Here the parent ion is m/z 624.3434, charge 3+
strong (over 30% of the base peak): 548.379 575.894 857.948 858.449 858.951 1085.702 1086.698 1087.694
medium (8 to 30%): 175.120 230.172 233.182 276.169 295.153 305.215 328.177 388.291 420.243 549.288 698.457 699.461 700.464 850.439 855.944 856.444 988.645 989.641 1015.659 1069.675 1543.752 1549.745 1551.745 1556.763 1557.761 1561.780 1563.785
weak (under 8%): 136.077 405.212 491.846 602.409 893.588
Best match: (tmtpro)-DELNEK(tmtpro)EETR (90%)
Backbone bonds with an ion: 5 of 9
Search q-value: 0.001
Residues the ladder does not order: L3-E7
Peak assignments: 175.120: y1, 276.169: y2, 405.212: y3, 420.243: b1, 549.288: b2, 305.215: cleaved tag

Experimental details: Material from Mus musculus was analysed. The study examines how protein solubility changes in the mouse hippocampus during aging, profiling soluble and insoluble protein fractions. Samples from different ages and fractions were labelled with 18-plex TMT, pooled, and fractionated by basic pH reverse phase chromatography, so each run holds all conditions. Conditions of this sample: run type: fraction series; material: hippocampus; fraction: 14. For digestion, trypsin was used. The instrument in this experiment was Orbitrap Exploris 480; ions were fragmented by HCD.